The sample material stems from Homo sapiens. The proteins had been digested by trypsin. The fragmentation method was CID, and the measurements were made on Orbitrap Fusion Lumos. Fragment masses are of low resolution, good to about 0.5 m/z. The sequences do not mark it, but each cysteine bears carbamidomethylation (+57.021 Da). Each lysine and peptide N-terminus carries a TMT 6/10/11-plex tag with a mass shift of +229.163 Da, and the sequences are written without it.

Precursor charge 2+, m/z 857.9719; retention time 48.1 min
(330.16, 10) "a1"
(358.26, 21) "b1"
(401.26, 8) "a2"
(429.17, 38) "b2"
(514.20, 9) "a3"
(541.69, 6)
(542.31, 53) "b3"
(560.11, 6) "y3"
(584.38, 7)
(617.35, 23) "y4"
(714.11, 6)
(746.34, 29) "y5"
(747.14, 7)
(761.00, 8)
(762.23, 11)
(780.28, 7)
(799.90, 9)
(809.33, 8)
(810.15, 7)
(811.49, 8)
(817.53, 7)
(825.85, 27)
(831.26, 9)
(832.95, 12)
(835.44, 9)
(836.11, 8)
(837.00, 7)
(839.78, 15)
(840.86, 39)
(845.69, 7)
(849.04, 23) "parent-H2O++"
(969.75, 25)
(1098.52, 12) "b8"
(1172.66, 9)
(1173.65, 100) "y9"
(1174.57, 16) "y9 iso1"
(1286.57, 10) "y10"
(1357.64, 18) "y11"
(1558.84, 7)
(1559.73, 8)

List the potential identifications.
QALPSQDEGPSK
Confidence: high, 99%